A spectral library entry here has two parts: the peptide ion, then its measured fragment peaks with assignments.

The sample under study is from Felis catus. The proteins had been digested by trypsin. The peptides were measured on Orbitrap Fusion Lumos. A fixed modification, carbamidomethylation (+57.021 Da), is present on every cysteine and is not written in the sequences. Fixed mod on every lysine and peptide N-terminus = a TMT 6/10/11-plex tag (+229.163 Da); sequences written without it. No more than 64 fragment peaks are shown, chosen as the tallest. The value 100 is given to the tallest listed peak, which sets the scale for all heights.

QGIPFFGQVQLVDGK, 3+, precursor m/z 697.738
[
101.0704:6 imm. Q
120.0802:32 imm. F
186.0865:7 internal-GQ
197.1274:4
205.0964:6 internal-FG
211.1070:4
217.1327:5 internal-PF-CO
222.1230:6
228.1333:10 internal-QV
230.1692:14 cleaved tag
245.1274:6 internal-PF
264.6697:4
313.1961:13
333.1546:9 internal-FGQ
341.2173:4 internal-VQL
345.2232:6
358.2277:6 b1
376.2750:10 y1
386.7303:7
392.1949:4 internal-PFF
415.2492:20 b2
433.2959:63 y2
435.7652:5 y6-H2O²⁺
446.2673:5
449.2173:5 internal-PFFG
460.2639:9
466.2438:8
488.7746:7
500.3377:14 a3
527.3293:6
528.3328:100 b3
530.2753:11
548.3224:63 y3
577.2748:13 internal-PFFGQ
602.3384:7
639.3994:4
643.3593:6
647.3904:61 y4
664.3374:4
677.4185:5
700.9118:4
722.9115:5
744.4003:4
744.4609:6 a5
760.4733:34 y5
764.9332:9
771.4490:4
772.4528:70 b5
778.3806:7
804.4031:5
814.4650:4
871.5059:11 y6-NH3
888.5321:18 y6
891.4579:4
919.5197:14 b6
959.4969:6
976.5414:19 b7
987.6013:6 y7
993.5650:5
1020.5089:5
1076.6066:5 a8
1104.5992:34 b8
1133.5933:5
1203.6661:9 b9
]
Certainty: near certain

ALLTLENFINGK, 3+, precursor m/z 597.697
[
102.0549:11 imm. E
105.0743:4
105.1980:4
106.4596:5
107.8088:4
109.1949:4
110.0712:9
111.0962:4
112.9918:4
120.0806:54 imm. F
123.8715:6
135.7698:5
136.0754:12
142.6065:5
170.1264:6
197.1284:8
226.0823:11
230.1700:29 cleaved tag
230.3123:7
243.1341:8 internal-LE
299.9403:7
305.7089:7
308.6744:7
353.1110:7
356.5856:7
376.2760:34 y1
414.2932:9 b2
433.2973:38 y2
470.2944:7
473.3261:13
489.3592:9
523.3447:9
527.3754:28 b3
530.3171:13 y3-NH3
547.3401:100 y3
566.3333:19
572.3246:18
610.4129:21 b4-H2O
628.4235:57 b4
660.4232:31 y4
740.4139:16
741.5060:36 b5
870.5492:42 b6
907.8006:8
984.5909:38 b7
1023.8607:8
1131.6580:14 b8
1190.1866:8
1514.9908:8
1535.3577:8
]
Certainty: near certain

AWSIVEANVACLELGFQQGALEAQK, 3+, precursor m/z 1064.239
[
103.4869:13
109.0279:14
109.7152:18
115.2658:15
120.0807:14 imm. F
121.4738:14
134.4624:16
137.8497:17
139.4266:16
147.6354:19
181.0470:20
186.0869:20 internal-AN
187.8317:20
196.0894:20
230.1699:43 cleaved tag
240.1344:26
246.1258:26
268.8417:22
277.0909:22
298.7829:21
308.1482:21
315.1299:28 internal-EAN
376.2751:70 y1
393.7391:24
394.2400:29
458.2605:60
493.7791:33
504.3352:45 y2
550.7977:41
574.3190:47 b3
575.3705:66 y3
600.3354:68
600.8350:74
635.8502:39
687.4011:86 b4
704.4127:76 y4
786.4708:100 b5
803.5654:28
817.4916:55 y5
915.5097:63 b6
945.5562:62 y7
986.5461:43 b7
1073.6116:37 y8
1100.5922:82 b8
1199.6604:73 b9
1270.6992:44 b10
1348.7461:31 y10
1406.7701:33
]
Certainty: near certain

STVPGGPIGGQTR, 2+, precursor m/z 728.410
[
107.4184:2
110.0710:11
112.0865:3 imm. R-NH3
114.8136:2
115.0863:2
117.9599:2
120.1039:2
120.5285:2
124.2868:3
135.2848:3
140.0169:3
145.0079:3
175.1181:11 y1
178.2396:6
184.2101:3
186.9836:3
188.1589:6
209.1030:3
230.1698:29 cleaved tag
289.2067:4 a1
305.2832:3
317.2018:10 b1
366.2638:3
390.2553:8 a2
400.2381:6 b2-H2O
413.2371:4
418.2496:38 b2
445.2972:5
447.4554:4
463.7633:8
473.2904:6
489.3225:18 a3
499.3076:6 b3-H2O
517.3185:42 b3
518.1702:4
518.2707:5 y5
523.3049:15
572.8378:4
618.2524:4
629.3812:10
700.4198:5
706.3968:9
710.3990:5 b6-H2O
759.9339:4
789.4707:5
842.4437:7 y9
859.9847:4
875.4436:5
879.4673:4
922.4706:8 y10-NH3
938.5477:6 b8
939.4986:100 y10
995.5582:5 b9
1038.5664:12 y11
1045.6025:9
1054.3824:5
1139.6125:13 y12
1226.6399:10
1257.7588:6
1281.6646:4
1287.9244:4
1297.6748:13
1298.6770:37
1301.6836:14
]
Certainty: near certain